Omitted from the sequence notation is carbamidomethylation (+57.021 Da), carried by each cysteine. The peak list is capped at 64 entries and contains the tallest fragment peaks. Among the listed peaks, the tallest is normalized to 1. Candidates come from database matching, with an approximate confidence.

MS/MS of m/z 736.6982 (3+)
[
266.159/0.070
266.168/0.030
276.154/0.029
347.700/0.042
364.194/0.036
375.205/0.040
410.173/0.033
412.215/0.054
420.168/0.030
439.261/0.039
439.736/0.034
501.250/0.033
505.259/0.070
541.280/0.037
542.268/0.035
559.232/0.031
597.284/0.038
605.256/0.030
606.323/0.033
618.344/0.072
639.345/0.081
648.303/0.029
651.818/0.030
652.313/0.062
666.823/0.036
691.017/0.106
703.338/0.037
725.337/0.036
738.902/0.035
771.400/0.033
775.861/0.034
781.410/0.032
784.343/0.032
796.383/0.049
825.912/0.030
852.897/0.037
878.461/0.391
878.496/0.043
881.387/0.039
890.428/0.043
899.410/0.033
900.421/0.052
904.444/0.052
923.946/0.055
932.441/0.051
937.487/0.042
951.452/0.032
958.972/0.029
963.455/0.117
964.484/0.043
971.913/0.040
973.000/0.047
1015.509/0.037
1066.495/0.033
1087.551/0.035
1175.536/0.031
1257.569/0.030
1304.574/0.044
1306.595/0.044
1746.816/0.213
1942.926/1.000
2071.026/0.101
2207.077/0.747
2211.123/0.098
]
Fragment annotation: 276.154 [y2 +EK], 505.259 [y4 +TQ], 618.344 [y5 +L], 781.410 [y6 +Y], 878.461 [y7 +P], 439.736 [y7²⁺], 1015.509 [y8 +H], 1175.536 [y9 +C], 1304.574 [y10 +E], 1746.816 [y14], 1942.926 [y16 +PV], 2071.026 [y17 +K], 266.159 [b2 +HK], 597.284 [b10²⁺], 963.455 [y16-NH3²⁺], 412.215 [internal-PVTN], 639.345 [internal-PVTNQV]
What it could be: {"HKPVTNQVECHPYLTQEK": "almost certain"}
Mods: only the fixed ones; Chemical formula: C96H150N28O30S; Mass error: -3.0 ppm; Bonds covered: 11 of 17; Measured neutral mass: 2207.073 Da

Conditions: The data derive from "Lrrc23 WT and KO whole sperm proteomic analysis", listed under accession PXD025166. Sample organism: Mus musculus. For digestion, trypsin was used. Recorded on timsTOF Pro.